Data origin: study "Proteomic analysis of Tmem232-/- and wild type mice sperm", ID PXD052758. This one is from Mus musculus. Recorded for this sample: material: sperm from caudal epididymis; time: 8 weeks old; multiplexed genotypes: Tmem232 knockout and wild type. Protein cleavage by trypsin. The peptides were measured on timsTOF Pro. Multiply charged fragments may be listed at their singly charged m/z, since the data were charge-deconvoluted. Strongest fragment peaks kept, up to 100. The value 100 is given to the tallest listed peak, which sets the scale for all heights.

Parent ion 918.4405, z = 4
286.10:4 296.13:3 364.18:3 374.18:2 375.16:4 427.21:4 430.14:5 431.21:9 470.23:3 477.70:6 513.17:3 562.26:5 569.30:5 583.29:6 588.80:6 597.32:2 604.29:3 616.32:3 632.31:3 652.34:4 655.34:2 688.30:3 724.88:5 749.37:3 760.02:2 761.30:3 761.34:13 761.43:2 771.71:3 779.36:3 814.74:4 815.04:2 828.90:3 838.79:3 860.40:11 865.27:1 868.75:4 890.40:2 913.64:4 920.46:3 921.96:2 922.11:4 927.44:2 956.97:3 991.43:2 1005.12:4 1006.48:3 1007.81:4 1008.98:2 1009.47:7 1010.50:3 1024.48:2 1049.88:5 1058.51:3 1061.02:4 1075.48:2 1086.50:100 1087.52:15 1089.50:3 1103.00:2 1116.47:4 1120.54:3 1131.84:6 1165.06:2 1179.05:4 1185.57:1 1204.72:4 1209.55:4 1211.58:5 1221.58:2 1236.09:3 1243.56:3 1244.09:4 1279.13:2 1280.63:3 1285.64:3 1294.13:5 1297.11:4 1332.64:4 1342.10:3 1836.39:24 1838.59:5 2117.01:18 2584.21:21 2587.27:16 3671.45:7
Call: VSSHLQHGFSLSSVYSHYVPDTGVPEVTTC[Carbamidomethyl]HSR
Certainty: probable, 90%
Runners-up: none in contention
Monoisotopic mass: 3669.7270 Da; Precursor error: +1.6 ppm; Bonds covered: 12 of 32; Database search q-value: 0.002; Species: Mus musculus; Observed mass: 3669.733 Da; Stretches of unproven order: V1-H4, L5-Q6, H7-L11, S13-V14, Y15-H17, P20-G23, P25-E26, T28-R33
Assignments: int. PDTGV 470.23, b11-NH3++ 588.80, b11++ 597.32, b12-NH3++ 632.31, b6+ 652.34, int. PEVTTC[Carbamidomethyl] 688.30, y6+ 761.34, y7+ 860.40, b17++ 927.44, b18++ 1008.98, b19++ 1058.51, y9+ 1086.50, y29+++ 1087.52, y19++ 1103.00, y10+ 1185.57, b12+ 1280.63, b25-H2O++ 1332.64